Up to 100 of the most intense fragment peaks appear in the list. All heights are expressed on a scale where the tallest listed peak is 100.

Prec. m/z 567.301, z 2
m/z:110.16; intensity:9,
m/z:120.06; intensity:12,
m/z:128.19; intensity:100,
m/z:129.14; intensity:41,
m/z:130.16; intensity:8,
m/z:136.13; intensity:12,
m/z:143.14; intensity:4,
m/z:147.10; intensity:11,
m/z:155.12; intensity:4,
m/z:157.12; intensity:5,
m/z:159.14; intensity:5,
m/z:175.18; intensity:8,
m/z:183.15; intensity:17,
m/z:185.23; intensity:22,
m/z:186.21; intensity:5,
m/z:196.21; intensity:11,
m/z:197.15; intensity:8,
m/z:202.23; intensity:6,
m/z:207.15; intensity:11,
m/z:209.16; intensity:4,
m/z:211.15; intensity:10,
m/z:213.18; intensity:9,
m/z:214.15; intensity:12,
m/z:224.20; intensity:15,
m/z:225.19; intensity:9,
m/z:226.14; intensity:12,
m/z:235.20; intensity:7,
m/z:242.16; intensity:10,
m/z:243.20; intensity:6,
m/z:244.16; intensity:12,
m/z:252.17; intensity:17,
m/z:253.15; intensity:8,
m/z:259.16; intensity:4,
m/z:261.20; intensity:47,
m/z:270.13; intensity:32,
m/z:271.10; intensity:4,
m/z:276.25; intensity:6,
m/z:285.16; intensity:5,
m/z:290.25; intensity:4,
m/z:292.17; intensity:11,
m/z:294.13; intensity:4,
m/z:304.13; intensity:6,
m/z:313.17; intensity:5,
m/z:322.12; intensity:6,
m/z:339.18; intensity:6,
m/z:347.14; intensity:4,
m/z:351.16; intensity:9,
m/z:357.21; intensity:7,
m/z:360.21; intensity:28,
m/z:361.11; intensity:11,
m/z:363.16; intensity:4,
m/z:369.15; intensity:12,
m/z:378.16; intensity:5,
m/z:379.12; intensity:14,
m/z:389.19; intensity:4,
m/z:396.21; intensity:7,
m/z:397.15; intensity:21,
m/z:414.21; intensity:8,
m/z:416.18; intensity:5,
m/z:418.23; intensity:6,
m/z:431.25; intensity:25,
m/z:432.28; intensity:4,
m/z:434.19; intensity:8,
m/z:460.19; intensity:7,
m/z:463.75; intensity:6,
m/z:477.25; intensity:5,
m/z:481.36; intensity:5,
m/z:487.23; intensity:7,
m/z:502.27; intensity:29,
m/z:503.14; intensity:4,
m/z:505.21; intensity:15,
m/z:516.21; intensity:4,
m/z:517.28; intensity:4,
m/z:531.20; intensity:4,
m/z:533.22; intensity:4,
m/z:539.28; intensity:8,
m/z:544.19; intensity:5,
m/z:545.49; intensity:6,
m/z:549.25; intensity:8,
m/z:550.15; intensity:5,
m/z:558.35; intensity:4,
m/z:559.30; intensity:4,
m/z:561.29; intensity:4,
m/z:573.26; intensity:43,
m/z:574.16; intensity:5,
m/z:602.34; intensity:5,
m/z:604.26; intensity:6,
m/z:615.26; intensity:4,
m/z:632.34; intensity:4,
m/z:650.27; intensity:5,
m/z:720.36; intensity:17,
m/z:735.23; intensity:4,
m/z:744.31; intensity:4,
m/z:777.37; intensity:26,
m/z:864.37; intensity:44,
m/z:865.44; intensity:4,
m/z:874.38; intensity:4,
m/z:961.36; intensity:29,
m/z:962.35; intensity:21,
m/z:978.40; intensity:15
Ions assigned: y1 +K (147.10), y2 +N (261.20), y3 +V (360.21), y4 +A (431.25), y5 +A (502.27), y6 +A (573.26), y7 +F (720.36), y8 +G (777.37), y9 +S (864.37), y10 +N (978.40), b2 +[Acetyl]-LN (270.13), b3 +S (357.21), b5 +GF (561.29), b6 +A (632.34), y2-NH3 (244.16), b3-H2O (339.18), b4-H2O (396.21), b4-NH3 (397.15), b5-NH3 (544.19), b6-NH3 (615.26), a1 (128.19), a2 (242.16), a5 (533.22), a6 (604.26), F immonium (120.06), y4 13C (432.28), y5 13C (503.14), y6 13C (574.16), y9 13C (865.44)
Suggested sequence: [Acetyl]-LNSGFAAAVNK (80%) / none of these (20%)
Observed mass: 1132.587 Da

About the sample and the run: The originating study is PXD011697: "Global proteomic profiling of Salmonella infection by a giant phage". Source species: Salmonella phage SPN3US. Experimental condition: material: cells; medium: M9CA medium with glucose. The digesting enzyme was trypsin. Spectrometer: Orbitrap Fusion Lumos. Fragment m/z values are accurate only to about 0.5.